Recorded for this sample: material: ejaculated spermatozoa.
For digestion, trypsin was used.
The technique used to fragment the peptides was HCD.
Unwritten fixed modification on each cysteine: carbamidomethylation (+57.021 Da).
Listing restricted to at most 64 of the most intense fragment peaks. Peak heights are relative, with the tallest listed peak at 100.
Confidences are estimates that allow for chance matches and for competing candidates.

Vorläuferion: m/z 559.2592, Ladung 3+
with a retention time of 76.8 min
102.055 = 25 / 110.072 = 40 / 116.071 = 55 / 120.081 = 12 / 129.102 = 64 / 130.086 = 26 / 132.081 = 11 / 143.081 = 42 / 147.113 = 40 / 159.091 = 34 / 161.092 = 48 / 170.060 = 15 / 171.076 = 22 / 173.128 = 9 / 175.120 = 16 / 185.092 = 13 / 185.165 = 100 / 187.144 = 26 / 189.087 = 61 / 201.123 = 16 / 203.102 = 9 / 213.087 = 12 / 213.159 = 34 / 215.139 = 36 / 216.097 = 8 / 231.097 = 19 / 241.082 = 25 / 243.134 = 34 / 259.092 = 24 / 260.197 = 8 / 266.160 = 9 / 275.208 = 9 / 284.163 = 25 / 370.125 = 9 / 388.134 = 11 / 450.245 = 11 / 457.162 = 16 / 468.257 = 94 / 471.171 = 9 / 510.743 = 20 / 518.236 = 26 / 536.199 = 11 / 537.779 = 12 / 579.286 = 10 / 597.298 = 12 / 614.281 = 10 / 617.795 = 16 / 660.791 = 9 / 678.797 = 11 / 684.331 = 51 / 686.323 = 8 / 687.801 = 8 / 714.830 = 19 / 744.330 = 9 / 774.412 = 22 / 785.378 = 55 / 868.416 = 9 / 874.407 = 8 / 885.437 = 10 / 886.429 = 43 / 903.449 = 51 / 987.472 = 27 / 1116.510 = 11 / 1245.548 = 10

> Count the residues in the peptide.
15 residues long.

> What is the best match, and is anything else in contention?
STIEEETTTSEPSHK
Posterior probability: 0.99

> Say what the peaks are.
468.257: y4, 129.102: y1-H2O, 189.087: b2, 785.378: y7, 684.331: y6, 161.092: a2, 886.429: y8, 147.113: y1, 110.072: imm. H, 215.139: internal TI, 243.134: internal IE, 987.472: y9, 187.144: internal TI-CO, 130.086: y1-NH3, 241.082: internal EE-H2O, 102.055: imm. E, 284.163: b3-H2O, 259.092: internal EE, 171.076: b2-H2O, 231.097: internal ET, 185.092: internal PS, 213.087: internal ET-H2O, 597.298: y5, 1116.510: y10, 678.797: y12-H2O^2, 388.134: internal EEE, 450.245: y4-H2O, 614.281: y11-H2O^2, 1245.548: y11, 579.286: y5-H2O, 266.160: y2-H2O, 370.125: internal EEE-H2O, 203.102: internal TT, 868.416: y8-H2O, 687.801: y12^2

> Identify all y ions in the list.
y1, y4, y5, y6, y7, y8, y9, y10, y11 and y12.

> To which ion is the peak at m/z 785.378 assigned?
The ion y7 gives the peak at m/z 785.378; it corresponds to the last 7 residues (TSEPSHK), charge 1+.